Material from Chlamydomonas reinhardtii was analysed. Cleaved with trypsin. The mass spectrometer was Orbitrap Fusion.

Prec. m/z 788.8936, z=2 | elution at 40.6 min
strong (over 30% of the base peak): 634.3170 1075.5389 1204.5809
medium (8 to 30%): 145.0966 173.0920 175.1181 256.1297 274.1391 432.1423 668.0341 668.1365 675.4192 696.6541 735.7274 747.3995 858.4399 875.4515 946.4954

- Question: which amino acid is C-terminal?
  R, arginine.

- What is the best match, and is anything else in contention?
  * TATVEEAQISDEKR 99%

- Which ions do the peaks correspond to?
  1204.5809 [y10]; 1075.5389 [y9]; 634.3170 [y5]; 946.4954 [y8]; 175.1181 [y1]; 875.4515 [y7]; 173.0920 [b2]; 145.0966 [a2]; 747.3995 [y6]; 256.1297 [b3-H2O]; 274.1391 [b3]

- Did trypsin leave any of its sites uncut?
  The number of missed sites is 1: after K13.